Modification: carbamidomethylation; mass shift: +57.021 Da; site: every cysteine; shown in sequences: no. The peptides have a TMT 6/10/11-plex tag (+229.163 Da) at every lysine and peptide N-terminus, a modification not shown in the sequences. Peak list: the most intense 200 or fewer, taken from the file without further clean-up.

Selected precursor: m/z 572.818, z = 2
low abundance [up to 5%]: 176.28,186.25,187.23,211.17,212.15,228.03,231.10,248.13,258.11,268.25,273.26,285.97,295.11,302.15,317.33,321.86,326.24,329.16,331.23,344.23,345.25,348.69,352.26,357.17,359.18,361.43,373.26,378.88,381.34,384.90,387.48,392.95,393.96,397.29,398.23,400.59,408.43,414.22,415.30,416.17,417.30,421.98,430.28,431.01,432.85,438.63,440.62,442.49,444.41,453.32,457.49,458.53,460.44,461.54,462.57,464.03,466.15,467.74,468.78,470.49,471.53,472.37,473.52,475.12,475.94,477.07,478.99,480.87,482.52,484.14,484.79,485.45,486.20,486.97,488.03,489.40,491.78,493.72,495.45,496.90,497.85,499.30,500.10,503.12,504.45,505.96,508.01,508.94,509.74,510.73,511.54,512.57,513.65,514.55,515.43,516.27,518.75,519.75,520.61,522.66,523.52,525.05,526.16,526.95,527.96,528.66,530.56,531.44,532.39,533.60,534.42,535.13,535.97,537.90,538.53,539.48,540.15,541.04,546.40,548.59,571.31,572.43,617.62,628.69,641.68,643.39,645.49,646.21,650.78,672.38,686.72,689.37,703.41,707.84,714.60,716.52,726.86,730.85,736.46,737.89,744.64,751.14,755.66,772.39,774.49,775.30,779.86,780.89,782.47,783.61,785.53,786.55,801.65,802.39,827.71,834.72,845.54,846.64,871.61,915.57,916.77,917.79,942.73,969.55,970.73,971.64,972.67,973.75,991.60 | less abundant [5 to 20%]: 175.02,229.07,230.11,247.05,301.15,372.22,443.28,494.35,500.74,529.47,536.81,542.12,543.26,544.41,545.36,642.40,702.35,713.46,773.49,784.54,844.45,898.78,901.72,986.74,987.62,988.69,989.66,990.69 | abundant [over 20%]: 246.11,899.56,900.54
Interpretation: AAAGAAAADAR (0.99)
Calculated monoisotopic mass: 1143.6199 Da; Matched intensity: 45%; Bonds covered: 7 of 10; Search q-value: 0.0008; Organism: Pelagomonas calceolata; Residues whose order the peaks leave open: G4-A6, A10-R11
What each peak is:
y2 +AR 246.11
y8 702.35
y9 +A 773.49
y10 +A 844.45
b1 +A 301.15
b2 +A 372.22
b3 +A 443.28
b6 +GAA 642.40
b7 +A 713.46
b8 +A 784.54
b9 +D 899.56
a1 273.26
a4 472.37
b2 iso1 373.26
b3 iso1 444.41
b6 iso1 643.39
y8 iso1 703.41
b7 iso1 714.60
y9 iso1 774.49
b8 iso1 785.53
y10 iso1 845.54
b9 iso1 900.54

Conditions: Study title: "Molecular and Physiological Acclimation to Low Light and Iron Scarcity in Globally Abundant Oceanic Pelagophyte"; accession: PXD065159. Sample from Pelagomonas calceolata. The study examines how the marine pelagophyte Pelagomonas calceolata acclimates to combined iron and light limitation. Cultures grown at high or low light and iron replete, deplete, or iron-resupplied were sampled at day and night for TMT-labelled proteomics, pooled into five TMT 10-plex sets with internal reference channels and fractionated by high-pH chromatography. Recorded for this sample: strain: CCMP1756; material: cells; medium: Aquil synthetic seawater; mixed conditions: iron replete, deplete and resupply at high and low light, day and night, plus pooled reference; fraction: 9. Digestion of the proteins employed trypsin. Tandem mass spectra were obtained on LTQ Orbitrap Velos by means of CID fragmentation. The fragment scans are low resolution (about ±0.5 m/z).